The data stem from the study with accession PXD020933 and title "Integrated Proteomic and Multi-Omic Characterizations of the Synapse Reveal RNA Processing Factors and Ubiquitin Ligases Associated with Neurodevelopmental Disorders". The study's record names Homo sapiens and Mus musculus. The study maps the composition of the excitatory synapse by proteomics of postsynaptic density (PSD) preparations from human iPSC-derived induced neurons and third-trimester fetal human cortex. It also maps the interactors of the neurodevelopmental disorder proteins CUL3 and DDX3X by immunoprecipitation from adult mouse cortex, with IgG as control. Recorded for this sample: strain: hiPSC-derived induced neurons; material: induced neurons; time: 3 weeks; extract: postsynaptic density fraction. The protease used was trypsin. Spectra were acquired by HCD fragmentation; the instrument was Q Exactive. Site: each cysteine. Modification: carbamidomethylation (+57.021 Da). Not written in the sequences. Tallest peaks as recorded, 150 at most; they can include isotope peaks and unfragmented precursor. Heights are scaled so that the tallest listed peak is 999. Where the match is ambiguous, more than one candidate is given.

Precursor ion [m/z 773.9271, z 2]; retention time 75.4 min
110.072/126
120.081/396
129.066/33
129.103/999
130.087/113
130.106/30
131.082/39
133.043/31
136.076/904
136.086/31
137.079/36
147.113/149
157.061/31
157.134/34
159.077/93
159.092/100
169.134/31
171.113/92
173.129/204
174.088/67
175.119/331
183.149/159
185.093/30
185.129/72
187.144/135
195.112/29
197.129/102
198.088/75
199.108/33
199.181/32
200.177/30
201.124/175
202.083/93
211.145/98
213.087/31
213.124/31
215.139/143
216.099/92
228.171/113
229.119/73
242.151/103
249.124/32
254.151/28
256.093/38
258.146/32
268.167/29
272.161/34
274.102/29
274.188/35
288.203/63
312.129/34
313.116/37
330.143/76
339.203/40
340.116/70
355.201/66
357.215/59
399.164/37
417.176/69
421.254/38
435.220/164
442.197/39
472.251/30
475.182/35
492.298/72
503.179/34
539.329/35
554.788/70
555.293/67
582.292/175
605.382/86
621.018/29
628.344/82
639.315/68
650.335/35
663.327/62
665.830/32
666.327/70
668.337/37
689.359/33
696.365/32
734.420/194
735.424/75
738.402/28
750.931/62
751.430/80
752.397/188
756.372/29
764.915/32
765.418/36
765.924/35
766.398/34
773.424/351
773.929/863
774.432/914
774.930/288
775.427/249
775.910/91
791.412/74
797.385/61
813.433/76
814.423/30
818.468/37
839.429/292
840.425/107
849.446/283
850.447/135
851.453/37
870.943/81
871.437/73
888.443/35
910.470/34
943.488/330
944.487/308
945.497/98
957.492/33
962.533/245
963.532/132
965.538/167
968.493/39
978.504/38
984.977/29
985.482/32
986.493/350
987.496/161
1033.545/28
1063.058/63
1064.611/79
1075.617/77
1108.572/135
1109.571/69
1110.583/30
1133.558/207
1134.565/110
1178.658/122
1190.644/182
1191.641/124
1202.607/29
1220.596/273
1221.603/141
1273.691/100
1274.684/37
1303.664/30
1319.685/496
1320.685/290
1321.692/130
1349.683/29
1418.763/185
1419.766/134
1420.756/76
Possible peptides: {"KVES(+27.99)LLDELAFVR": "probable"}
Mods: formylation on S4; Calculated monoisotopic mass: 1545.8403 Da; Bond coverage: 12 of 12; Stretches of unproven order: none
Identified fragments: {"774.432": "parent^2+ M+1", "773.929": "parent^2+", "1319.685": "y11", "120.081": "F immonium", "175.119": "y1", "1320.685": "y11 M+1", "774.930": "parent^2+ M+2", "849.446": "y7", "775.427": "parent^2+ M+3", "962.533": "y8", "734.420": "y6", "1418.763": "y12", "1190.644": "y10", "850.447": "y7 M+1", "1419.766": "y12 M+1", "963.532": "y8 M+1", "1321.692": "y11 M+2", "1191.641": "y10 M+1", "228.171": "b2", "211.145": "b2-NH3", "605.382": "y5", "1075.617": "y9", "813.433": "b7", "735.424": "y6 M+1", "492.298": "y4", "357.215": "b3", "339.203": "b3-H2O", "421.254": "y3", "851.453": "y7 M+2", "765.418": "parent-NH3^2+", "274.188": "y2", "765.924": "parent-NH3^2+ M+1", "764.915": "parent-H2O^2+", "200.177": "a2"}